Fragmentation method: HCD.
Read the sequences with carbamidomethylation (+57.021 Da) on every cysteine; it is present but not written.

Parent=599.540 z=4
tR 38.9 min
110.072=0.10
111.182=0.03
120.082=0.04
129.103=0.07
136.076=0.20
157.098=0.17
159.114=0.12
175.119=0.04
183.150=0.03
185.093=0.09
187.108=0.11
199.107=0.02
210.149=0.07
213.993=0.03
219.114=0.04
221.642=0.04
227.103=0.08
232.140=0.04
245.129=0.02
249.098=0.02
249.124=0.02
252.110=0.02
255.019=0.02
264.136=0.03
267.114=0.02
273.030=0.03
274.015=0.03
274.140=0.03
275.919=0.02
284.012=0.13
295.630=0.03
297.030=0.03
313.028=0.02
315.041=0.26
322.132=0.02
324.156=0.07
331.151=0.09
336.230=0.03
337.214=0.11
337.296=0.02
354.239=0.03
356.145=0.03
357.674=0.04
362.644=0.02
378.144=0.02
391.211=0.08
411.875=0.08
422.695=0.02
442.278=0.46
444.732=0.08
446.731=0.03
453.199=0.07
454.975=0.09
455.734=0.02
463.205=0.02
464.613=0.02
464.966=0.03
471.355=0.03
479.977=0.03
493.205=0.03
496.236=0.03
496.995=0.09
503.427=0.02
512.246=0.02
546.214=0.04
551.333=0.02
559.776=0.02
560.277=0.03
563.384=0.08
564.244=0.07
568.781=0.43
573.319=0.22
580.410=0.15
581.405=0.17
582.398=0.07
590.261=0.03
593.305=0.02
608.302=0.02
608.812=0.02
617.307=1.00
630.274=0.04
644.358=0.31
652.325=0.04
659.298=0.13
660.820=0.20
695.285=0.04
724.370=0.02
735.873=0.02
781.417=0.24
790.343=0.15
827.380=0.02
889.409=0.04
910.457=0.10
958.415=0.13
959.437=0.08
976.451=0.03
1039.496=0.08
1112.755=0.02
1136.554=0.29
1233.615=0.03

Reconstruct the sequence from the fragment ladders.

With m/z 599.540 and charge 4+, the precursor has a neutral mass of 2394.131 Da.

The y series is read from the C-terminus and starts from water plus a proton (19.018):
y1 175.119: +156.101 = R
y2 232.140: +57.021 = G
y4 442.278: +210.138 = maybe L/I + P; order not shown
y5 573.319: +131.041 = M
y6 644.358: +71.039 = A
y7 781.417: +137.059 = H
y8 910.457: +129.040 = E
y9 1039.496: +129.039 = E
y10 1136.554: +97.058 = P
y11 1233.615: +97.061 = P
MH+ minus the last y ion: 1161.52 = an unread stretch

b fragments, read from the N-terminus, starting with one proton (1.007):
b 546.214: +545.207 = an unread stretch
b 659.298: +113.084 = L/I
b 790.343: +131.045 = M
b 889.409: +99.066 = V
b 976.451: +87.042 = S

The complement of y 1233.615 lies 186.08 from b 976.451: maybe W, or A + D, or E + G; order not shown

Combined: [gap 545.207]LMVS[gap 186.08]PPEEHAM[gap 210.138]GR. These steps give only the mass of each gap. L = Leu or Ile.

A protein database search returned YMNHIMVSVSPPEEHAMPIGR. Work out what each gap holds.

545.207 Da is YMNH, whose residues add up to 545.206.
186.08 Da is VS, whose residues add up to 186.100.
210.138 Da is PI, whose residues add up to 210.137.
The peptide's calculated mass is 2394.128 Da.

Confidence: 99%
Interpreted peaks:
110.072: Imm-H
136.076: Imm-Y
157.098: int(SP-CO)
159.114: int(VS-CO)
175.119: y1
185.093: int(SP)
187.108: int(VS)
199.107: int(PE-CO)
221.642: y4++
227.103: int(PE)
232.140: y2
252.110: int(NH)
267.114: a2
274.140: int(SVS)
324.156: int(PPE)
356.145: int(PEE)
391.211: y7++
411.875: y11+++
442.278: y4
446.731: y8-H2O++
453.199: int(PPEE)
455.734: y8++
493.205: int(PEEH)
496.236: int(MNHI)
546.214: b4
559.776: y10-H2O++
560.277: y10-H2O++ M+1
564.244: int(PEEHA)
568.781: y10++
573.319: y5
590.261: int(PPEEH)
608.302: y11-H2O++
617.307: y11++
644.358: y6
659.298: b5
660.820: y12++
695.285: int(PEEHAM)
781.417: y7
790.343: b6
889.409: b7
910.457: y8
976.451: b8
1039.496: y9
1136.554: y10
1233.615: y11